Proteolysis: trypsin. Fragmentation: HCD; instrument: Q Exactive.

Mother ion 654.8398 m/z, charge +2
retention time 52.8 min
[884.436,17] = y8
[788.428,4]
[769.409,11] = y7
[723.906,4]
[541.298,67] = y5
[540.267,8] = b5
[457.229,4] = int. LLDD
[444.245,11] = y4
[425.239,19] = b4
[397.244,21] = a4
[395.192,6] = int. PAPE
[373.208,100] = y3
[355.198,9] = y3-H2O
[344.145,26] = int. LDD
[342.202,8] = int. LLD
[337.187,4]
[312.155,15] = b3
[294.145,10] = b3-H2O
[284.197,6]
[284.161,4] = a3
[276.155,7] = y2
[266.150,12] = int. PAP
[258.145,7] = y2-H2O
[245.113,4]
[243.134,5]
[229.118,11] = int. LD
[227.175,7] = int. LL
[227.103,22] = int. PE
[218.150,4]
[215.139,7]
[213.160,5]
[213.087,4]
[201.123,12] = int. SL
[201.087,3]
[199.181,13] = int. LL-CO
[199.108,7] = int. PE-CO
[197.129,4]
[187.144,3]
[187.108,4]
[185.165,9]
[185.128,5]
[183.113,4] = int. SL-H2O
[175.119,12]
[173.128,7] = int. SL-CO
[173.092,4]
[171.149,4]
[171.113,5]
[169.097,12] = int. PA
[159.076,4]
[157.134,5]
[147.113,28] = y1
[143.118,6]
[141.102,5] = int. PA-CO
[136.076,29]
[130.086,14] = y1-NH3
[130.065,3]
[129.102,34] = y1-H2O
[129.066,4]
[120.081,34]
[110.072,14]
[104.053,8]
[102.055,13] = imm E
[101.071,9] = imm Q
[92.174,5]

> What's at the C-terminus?
Lysine, written K.

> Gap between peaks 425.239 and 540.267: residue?
Gap of 115.028 observed, consistent with residue mass 115.027 for aspartate (D).

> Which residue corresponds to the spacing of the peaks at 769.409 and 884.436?
The peaks are 115.027 apart, matching aspartate (D) with residue mass 115.027.

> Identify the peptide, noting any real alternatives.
{"[-17.0265]-QSLLDDIPAPEK": "99%"}